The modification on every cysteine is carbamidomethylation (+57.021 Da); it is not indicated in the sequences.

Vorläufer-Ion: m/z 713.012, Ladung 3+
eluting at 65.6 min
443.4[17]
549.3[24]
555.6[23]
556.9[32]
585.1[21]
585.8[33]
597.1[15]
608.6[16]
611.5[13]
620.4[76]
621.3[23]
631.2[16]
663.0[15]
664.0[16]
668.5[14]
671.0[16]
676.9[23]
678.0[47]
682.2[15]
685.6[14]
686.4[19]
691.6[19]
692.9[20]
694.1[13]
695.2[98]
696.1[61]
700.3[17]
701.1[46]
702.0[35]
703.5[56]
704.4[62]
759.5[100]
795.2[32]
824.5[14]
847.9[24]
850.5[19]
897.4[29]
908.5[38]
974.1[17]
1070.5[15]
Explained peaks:
549.3	y4+
897.4	y7+
847.9	y15++
443.4	b4+
1070.5	b10+
585.8	b11++
678.0	b13++
759.5	b14++
795.2	b15++
908.5	b17++
620.4	y5+ or y11++
Rank 1: ITIDPDDQTAVANYAQVM(ox)R, 0.90
Theoretical neutral mass: 2136.0157 Da
Explained intensity: 36%
Backbone bonds with an ion: 8 of 18
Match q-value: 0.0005
Order taken from the database: I1-D4, P5-A10, Q16-V17, M18-R19

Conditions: The protein sample was treated with trypsin for digestion. Frag. method: CID. MS2 resolution: low (0.5 m/z tolerance).